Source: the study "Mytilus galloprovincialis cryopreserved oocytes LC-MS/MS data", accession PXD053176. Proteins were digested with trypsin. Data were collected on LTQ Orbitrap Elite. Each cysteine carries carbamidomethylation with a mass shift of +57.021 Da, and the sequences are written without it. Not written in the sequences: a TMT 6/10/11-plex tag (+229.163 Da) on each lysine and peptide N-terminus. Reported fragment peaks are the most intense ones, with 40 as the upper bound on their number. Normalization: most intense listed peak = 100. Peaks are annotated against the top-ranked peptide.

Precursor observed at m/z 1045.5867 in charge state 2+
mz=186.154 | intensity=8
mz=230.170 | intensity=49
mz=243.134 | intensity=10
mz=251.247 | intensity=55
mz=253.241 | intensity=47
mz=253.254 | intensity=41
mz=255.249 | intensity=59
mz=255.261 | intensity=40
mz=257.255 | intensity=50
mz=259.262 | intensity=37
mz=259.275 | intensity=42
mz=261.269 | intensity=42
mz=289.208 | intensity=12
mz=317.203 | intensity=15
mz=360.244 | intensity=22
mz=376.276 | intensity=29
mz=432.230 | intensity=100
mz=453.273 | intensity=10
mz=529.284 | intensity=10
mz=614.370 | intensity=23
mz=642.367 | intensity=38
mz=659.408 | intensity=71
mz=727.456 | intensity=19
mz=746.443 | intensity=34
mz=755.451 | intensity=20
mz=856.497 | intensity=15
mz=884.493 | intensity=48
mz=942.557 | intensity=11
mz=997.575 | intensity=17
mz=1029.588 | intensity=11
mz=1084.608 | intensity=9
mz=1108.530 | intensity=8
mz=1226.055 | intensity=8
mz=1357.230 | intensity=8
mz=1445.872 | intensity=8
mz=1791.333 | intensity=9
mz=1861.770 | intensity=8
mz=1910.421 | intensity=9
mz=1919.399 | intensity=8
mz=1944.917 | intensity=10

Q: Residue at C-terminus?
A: Lysine, i.e. K.

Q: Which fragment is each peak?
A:
376.276 → y1 +K
659.408 → y3 +PW
746.443 → y4 +S
317.203 → b1 +S
432.230 → b2 +D
529.284 → b3 +P
642.367 → b4 +L
755.451 → b5 +L
884.493 → b6 +E
997.575 → b7 +I
1084.608 → b8 +S
942.557 → y6-CH4SO
1029.588 → y7-CH4SO
289.208 → a1
614.370 → a4
727.456 → a5
856.497 → a6
453.273 → internal PLLE
230.170 → tag ion

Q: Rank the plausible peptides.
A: SDPLLEISM[Oxidation]ISPWK
Posterior probability: 99%
Other candidates: none in contention

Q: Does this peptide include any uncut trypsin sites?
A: No.

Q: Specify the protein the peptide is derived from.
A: Vitellogenin domain-containing protein (MGAL_10B076141, A0A8B6HLJ4), residues 1023 to 1036; the same sequence is also encoded elsewhere (other genes: 1).

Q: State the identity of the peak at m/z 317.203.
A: The m/z 317.203 peak is b1, meaning the first residue (S), charge 1+.